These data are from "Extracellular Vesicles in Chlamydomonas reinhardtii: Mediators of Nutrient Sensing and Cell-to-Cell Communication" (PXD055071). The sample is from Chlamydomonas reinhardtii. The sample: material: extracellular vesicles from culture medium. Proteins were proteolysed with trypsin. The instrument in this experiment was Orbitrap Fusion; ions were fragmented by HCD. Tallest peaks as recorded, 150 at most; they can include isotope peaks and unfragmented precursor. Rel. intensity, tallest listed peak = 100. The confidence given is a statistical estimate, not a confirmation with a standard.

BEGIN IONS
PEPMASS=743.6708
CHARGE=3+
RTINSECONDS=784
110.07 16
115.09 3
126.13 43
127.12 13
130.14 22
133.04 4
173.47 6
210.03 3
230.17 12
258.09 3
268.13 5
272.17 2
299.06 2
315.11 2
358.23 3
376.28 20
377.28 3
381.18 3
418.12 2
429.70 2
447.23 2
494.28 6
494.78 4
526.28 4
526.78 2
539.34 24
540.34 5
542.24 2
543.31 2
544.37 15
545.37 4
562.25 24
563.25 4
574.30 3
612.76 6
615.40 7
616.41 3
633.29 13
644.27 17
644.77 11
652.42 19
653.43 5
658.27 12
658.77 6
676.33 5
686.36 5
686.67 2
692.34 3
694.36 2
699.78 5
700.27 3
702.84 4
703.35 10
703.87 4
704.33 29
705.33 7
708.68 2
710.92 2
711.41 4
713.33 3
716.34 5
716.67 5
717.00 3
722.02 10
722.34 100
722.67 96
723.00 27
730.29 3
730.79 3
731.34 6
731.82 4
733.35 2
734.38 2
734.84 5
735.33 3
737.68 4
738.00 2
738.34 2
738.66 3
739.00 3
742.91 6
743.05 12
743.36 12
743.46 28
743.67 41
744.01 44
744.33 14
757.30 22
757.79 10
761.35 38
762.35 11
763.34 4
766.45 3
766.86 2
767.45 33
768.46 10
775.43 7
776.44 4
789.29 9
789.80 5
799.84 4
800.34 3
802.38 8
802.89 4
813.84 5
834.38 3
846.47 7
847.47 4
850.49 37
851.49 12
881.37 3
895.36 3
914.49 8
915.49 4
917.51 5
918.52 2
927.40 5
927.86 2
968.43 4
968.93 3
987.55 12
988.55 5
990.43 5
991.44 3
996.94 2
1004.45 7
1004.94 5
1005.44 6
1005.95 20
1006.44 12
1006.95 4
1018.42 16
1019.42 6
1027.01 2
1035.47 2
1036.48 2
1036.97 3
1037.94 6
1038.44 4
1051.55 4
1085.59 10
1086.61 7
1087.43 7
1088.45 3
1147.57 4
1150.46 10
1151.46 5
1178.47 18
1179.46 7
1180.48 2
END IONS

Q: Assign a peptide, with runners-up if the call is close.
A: [TMT6plex]-GC[Carbamidomethyl]DAAGPC[Carbamidomethyl]C[Carbamidomethyl]HM[Oxidation]DLYK[TMT6plex] (confidence 99%)

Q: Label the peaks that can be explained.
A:
  110.07 H immonium
  126.13 reporter ion
  127.12 reporter ion
  130.14 reporter ion
  133.04 C(cam) immonium
  230.17 tag ion
  315.11 GPC[Carbamidomethyl] internal
  376.28 y1
  377.28 y1 13C
  418.12 PC[Carbamidomethyl]C[Carbamidomethyl] internal
  447.23 b2
  494.28 y6-64^2
  494.78 y6-64^2 13C
  526.28 y6^2
  526.78 y6^2 13C
  539.34 y2
  540.34 y2 13C
  562.25 b3
  563.25 b3 13C
  633.29 b4
  652.42 y3
  653.43 y3 13C
  658.27 b10^2
  658.77 b10^2 13C
  676.33 a5
  704.33 b5
  705.33 b5 13C
  722.34 precursor-64^3
  722.67 precursor-64^3 13C
  723.00 precursor-64^3 13C2
  731.34 y10-64^2
  733.35 a6
  734.84 y9^2
  735.33 y9^2 13C
  738.00 precursor-17^3
  738.34 precursor-17^3 13C
  743.67 precursor^3
  744.01 precursor^3 13C
  761.35 b6
  762.35 b6 13C
  763.34 y10^2
  767.45 y4
  789.29 b12^2
  789.80 b12^2 13C
  802.38 y12-64^2
  802.89 y12-64^2 13C
  834.38 y12^2
  850.49 y5-64
  851.49 y5-64 13C
  914.49 y5
  915.49 y5 13C
  987.55 y6-64
  988.55 y6-64 13C
  990.43 a8
  991.44 a8 13C
  1018.42 b8
  1019.42 b8 13C
  1051.55 y6
  1147.57 y7-64
  1150.46 a9
  1151.46 a9 13C
  1178.47 b9
  1179.46 b9 13C

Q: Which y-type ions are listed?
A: y1, y2, y3, y4, y5, y6, y9, y10 and y12.